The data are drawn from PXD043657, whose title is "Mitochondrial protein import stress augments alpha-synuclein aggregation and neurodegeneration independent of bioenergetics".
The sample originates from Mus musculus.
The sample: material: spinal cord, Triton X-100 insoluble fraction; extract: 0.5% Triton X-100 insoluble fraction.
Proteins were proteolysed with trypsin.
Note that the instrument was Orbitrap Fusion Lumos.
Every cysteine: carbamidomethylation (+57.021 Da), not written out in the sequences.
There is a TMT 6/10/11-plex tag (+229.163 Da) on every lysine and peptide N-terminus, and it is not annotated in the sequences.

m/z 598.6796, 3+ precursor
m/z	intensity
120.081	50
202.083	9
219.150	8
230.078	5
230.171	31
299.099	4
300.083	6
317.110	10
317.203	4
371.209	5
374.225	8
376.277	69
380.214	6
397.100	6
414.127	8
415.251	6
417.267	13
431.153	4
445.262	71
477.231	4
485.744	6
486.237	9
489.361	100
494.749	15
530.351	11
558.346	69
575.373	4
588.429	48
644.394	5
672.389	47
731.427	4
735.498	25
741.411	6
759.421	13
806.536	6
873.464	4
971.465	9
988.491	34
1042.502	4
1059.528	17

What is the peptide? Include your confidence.
SGALNSNDAFVLK
Probability correct: 99%

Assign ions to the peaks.
- 120.081: F immonium
- 202.083: NS internal
- 230.078: ND internal
- 230.171: cleaved tag
- 299.099: SND-H2O internal
- 317.110: SND internal
- 317.203: b1
- 374.225: b2
- 376.277: y1
- 417.267: a3
- 431.153: NSND internal
- 445.262: b3
- 489.361: y2
- 530.351: a4
- 558.346: b4
- 588.429: y3
- 644.394: a5
- 672.389: b5
- 731.427: a6
- 735.498: y4
- 741.411: b6-H2O
- 759.421: b6
- 806.536: y5
- 873.464: b7
- 971.465: b8-NH3
- 988.491: b8
- 1042.502: b9-NH3
- 1059.528: b9